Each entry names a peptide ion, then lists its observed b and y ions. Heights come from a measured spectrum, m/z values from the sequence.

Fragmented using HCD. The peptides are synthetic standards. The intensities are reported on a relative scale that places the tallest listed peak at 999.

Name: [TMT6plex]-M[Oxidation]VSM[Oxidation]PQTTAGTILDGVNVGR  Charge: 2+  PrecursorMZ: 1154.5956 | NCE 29
<175.119, 100> [y1],<232.140, 50> [y2],<331.209, 40> [y3],<377.206, 140> [b1],<445.252, 40> [y4],<476.274, 80> [b2],<563.306, 110> [b3],<601.342, 999> [y6]
<710.341, 120> [b4],<716.369, 70> [y7],<829.453, 70> [y8],<935.453, 20> [b6],<942.537, 40> [y9],<1036.500, 50> [b7],<1100.606, 150> [y11],<1171.643, 100> [y12]
<1208.585, 20> [b9],<1272.691, 90> [y13],<1373.738, 60> [y14],<1501.797, 20> [y15],<1598.850, 300> [y16],<1707.849, 50> [b14]

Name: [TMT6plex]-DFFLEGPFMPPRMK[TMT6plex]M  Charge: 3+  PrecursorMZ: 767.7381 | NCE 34
<345.197, 709> [b1],<492.266, 380> [b2],<494.785, 460> [y6^2],<507.316, 80> [y2],<560.306, 90> [y7^2],<638.357, 150> [y3],<639.334, 579> [b3],<682.366, 130> [y9^2]
<710.877, 999> [y10^2],<752.418, 569> [b4],<775.398, 140> [y11^2],<831.940, 210> [y12^2],<832.429, 300> [b12^2],<881.461, 749> [b5],<891.511, 90> [y5],<905.474, 180> [y13^2]
<938.482, 669> [b6],<979.009, 210> [y14^2],<988.563, 440> [y6],<1182.603, 240> [b8],<1313.644, 90> [b9],<1420.746, 70> [y10]

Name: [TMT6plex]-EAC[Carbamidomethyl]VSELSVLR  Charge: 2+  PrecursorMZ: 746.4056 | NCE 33
<175.119, 999> [y1],<288.203, 100> [y2],<359.213, 749> [b1],<387.271, 60> [y3],<430.250, 280> [b2],<474.303, 90> [y4],<587.388, 400> [y5],<590.281, 270> [b3]
<689.349, 260> [b4],<716.430, 50> [y6],<776.381, 160> [b5],<803.462, 160> [y7],<902.531, 90> [y8],<905.424, 330> [b6],<1018.508, 120> [b7],<1062.561, 130> [y9]
<1105.540, 150> [b8],<1133.598, 270> [y10],<1204.608, 80> [b9],<1317.692, 90> [b10]

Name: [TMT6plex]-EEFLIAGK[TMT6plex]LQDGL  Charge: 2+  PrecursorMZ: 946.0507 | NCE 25
<359.213, 40> [b1],<432.209, 10> [y4],<488.255, 50> [b2],<545.293, 20> [y5],<635.324, 50> [b3],<673.908, 60> [b8^2],<730.450, 60> [b9^2],<748.408, 90> [b4]
<794.479, 180> [b10^2],<851.993, 999> [b11^2],<861.492, 130> [b5],<880.503, 60> [b12^2],<932.529, 110> [b6],<959.572, 110> [y7],<1030.609, 140> [y8],<1143.693, 60> [y9]
<1256.778, 30> [y10],<1403.846, 30> [y11],<1532.889, 10> [y12]

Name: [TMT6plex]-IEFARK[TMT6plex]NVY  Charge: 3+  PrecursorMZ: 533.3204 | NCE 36
<182.081, 206> [y1],<343.254, 293> [b1],<423.755, 152> [b5^2],<472.297, 999> [b2],<490.298, 54> [y6^2],<563.832, 554> [y7^2],<619.365, 695> [b3],<628.353, 489> [y8^2]
<690.402, 315> [b4],<752.450, 239> [y4],<846.503, 163> [b5]

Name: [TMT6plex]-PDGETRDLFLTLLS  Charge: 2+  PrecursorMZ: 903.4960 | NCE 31
<219.134, 50> [y2],<433.266, 10> [y4],<442.250, 270> [b2],<499.271, 10> [b3],<500.749, 120> [b7^2],<557.291, 20> [b8^2],<628.314, 90> [b4],<630.825, 60> [b9^2]
<687.367, 150> [b10^2],<737.891, 420> [b11^2],<794.433, 869> [b12^2],<850.975, 999> [b13^2],<1000.490, 30> [b7],<1178.678, 40> [y10],<1260.642, 20> [b9],<1364.742, 80> [y12]
<1373.726, 20> [b10],<1474.774, 10> [b11]

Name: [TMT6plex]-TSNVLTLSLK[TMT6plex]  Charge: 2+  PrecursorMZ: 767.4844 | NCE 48
<331.218, 400> [b1],<376.276, 559> [y1],<418.250, 360> [b2],<489.360, 170> [y2],<532.293, 999> [b3],<576.392, 230> [y3],<631.361, 509> [b4],<689.476, 90> [y4]
<744.445, 250> [b5],<790.524, 90> [y5],<845.493, 150> [b6],<903.608, 40> [y6],<958.577, 30> [b7],<1045.609, 20> [b8]

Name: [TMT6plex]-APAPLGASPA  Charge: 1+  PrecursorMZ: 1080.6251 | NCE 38
<187.108, 190> [y2],<274.140, 80> [y3],<301.207, 999> [b1],<398.260, 330> [b2],<469.297, 729> [b3],<566.350, 80> [b4],<612.335, 110> [y7],<679.434, 120> [b5]
<683.372, 10> [y8],<736.456, 190> [b6],<780.425, 30> [y9],<807.493, 130> [b7],<894.525, 70> [b8]

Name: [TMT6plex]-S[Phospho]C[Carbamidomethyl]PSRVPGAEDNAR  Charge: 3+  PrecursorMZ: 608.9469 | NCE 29
<175.119, 490> [y1],<246.156, 70> [y2],<360.199, 999> [y3],<397.169, 360> [b1],<415.194, 350> [y8^2],<449.196, 519> [b5^2],<475.226, 160> [y4],<498.730, 460> [b6^2]
<557.199, 120> [b2],<575.768, 70> [b8^2],<604.269, 320> [y5],<611.286, 80> [b9^2],<634.821, 549> [y12^2],<675.807, 100> [b10^2],<714.836, 300> [y13^2],<732.327, 140> [y7]
<733.321, 380> [b11^2],<829.380, 699> [y8],<928.448, 120> [y9]